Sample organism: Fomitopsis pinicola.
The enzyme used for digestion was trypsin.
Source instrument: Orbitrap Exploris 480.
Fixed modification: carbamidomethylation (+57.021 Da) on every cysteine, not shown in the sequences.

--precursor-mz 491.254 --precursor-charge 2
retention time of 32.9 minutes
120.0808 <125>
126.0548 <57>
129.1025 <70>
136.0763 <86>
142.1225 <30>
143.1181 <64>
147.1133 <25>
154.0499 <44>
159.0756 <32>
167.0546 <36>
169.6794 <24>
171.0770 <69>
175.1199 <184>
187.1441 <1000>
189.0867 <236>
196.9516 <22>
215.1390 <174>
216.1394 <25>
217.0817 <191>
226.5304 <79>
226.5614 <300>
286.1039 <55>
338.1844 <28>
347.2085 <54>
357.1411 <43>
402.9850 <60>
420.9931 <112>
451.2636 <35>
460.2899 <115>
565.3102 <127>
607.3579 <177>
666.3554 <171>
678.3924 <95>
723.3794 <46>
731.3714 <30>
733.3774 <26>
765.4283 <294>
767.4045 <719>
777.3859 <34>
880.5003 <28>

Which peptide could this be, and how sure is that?
SESAFLTAR
Estimated confidence: very strong

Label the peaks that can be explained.
120.0808 [imm. F]; 175.1199 [y1]; 189.0867 [a2]; 217.0817 [b2]; 286.1039 [b3-H2O]; 347.2085 [y3]; 357.1411 [b4-H2O]; 460.2899 [y4]; 607.3579 [y5]; 678.3924 [y6]; 765.4283 [y7]

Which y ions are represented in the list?
y1, y3, y4, y5, y6 and y7.

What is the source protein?
Sec1-like protein (FOMPIDRAFT_1142934, S8FXI3, Fomitopsis schrenkii), residues 158 to 166.